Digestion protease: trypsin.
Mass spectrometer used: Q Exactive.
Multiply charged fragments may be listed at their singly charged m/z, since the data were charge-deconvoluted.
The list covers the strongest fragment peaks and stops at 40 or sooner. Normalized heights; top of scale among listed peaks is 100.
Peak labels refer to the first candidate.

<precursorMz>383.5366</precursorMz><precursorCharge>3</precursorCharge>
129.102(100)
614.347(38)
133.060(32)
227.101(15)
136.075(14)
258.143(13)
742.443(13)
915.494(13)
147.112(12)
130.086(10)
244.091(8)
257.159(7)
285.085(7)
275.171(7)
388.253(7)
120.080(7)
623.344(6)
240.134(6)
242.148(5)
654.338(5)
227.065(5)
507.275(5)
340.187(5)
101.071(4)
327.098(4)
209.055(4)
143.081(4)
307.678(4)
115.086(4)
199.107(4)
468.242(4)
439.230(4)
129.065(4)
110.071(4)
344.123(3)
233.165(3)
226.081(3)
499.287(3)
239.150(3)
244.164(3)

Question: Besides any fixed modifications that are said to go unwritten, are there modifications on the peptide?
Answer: No, nothing to report.

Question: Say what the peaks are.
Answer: 101.071 is Q immonium; 129.102 is y1-H2O; 130.086 is y1-NH3; 136.075 is Y immonium; 147.112 is y1; 226.081 is b2-H2O; 227.065 is b2-NH3; 244.091 is b2; 257.159 is y2-H2O; 258.143 is y2-NH3; 275.171 is y2; 307.678 is y5²⁺; 340.187 is int PEI; 388.253 is y3; 468.242 is int PEIQ; 499.287 is y4-H2O; 614.347 is y5; 742.443 is y6

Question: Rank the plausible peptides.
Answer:
1. DQYKPEIQK - 0.99

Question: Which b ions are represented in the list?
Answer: b2.

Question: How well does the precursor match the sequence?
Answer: Against the calculated m/z of 383.5364, the error is +0.5 ppm.

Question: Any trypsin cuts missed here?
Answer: No, none.